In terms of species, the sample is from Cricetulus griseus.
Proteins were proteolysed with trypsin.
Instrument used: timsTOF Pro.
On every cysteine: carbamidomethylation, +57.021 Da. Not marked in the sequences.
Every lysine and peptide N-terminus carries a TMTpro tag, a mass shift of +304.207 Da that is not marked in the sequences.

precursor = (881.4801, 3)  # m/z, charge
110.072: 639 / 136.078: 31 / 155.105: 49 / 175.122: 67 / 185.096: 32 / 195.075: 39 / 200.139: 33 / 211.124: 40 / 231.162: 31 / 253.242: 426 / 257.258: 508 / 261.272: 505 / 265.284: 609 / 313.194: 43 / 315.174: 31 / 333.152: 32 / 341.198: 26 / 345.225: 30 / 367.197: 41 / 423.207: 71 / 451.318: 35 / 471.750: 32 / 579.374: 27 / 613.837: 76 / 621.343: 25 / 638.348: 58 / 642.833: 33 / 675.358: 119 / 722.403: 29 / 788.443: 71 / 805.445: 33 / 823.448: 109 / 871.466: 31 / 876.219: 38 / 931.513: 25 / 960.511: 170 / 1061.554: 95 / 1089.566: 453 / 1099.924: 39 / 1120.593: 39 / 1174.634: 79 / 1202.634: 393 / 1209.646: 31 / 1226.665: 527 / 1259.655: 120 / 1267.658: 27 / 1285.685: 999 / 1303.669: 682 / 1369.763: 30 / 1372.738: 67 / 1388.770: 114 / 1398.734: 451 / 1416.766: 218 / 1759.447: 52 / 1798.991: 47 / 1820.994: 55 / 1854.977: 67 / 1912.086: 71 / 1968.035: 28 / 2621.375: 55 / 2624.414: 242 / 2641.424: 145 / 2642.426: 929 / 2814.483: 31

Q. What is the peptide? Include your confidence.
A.
1. STQTTHELTIPNNLIGCIIGR [secure]

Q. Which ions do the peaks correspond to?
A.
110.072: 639 H immonium / 136.078: 31 unassigned / 155.105: 49 unassigned / 175.122: 67 y1 / 185.096: 32 unassigned / 195.075: 39 unassigned / 200.139: 33 unassigned / 211.124: 40 unassigned / 231.162: 31 unassigned / 253.242: 426 unassigned / 257.258: 508 unassigned / 261.272: 505 unassigned / 265.284: 609 unassigned / 313.194: 43 unassigned / 315.174: 31 unassigned / 333.152: 32 unassigned / 341.198: 26 unassigned / 345.225: 30 y3 / 367.197: 41 unassigned / 423.207: 71 unassigned / 451.318: 35 unassigned / 471.750: 32 b6-H2O(2+) / 579.374: 27 unassigned / 613.837: 76 y11(2+) / 621.343: 25 b3 / 638.348: 58 unassigned / 642.833: 33 unassigned / 675.358: 119 y6 / 722.403: 29 b4 / 788.443: 71 y7 / 805.445: 33 b5-H2O / 823.448: 109 b5 / 871.466: 31 b13(2+) / 876.219: 38 unassigned / 931.513: 25 unassigned / 960.511: 170 b6 / 1061.554: 95 a7 / 1089.566: 453 b7 / 1099.924: 39 unassigned / 1120.593: 39 unassigned / 1174.634: 79 a8 / 1202.634: 393 b8 / 1209.646: 31 y11-NH3 / 1226.665: 527 y11 / 1259.655: 120 unassigned / 1267.658: 27 unassigned / 1285.685: 999 b9-H2O / 1303.669: 682 b9 / 1369.763: 30 unassigned / 1372.738: 67 unassigned / 1388.770: 114 a10 / 1398.734: 451 b10-H2O / 1416.766: 218 b10 / 1759.447: 52 unassigned / 1798.991: 47 unassigned / 1820.994: 55 unassigned / 1854.977: 67 b14 / 1912.086: 71 unassigned / 1968.035: 28 b15 / 2621.375: 55 unassigned / 2624.414: 242 unassigned / 2641.424: 145 unassigned / 2642.426: 929 parent / 2814.483: 31 unassigned

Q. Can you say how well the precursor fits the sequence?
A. By calculation the m/z is 881.4800, which means an error of +0.1 ppm.

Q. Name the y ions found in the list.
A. y1, y3, y6, y7 and y11.

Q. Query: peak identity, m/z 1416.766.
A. m/z 1416.766 is b10: the first 10 residues (STQTTHELTI), charge 1+.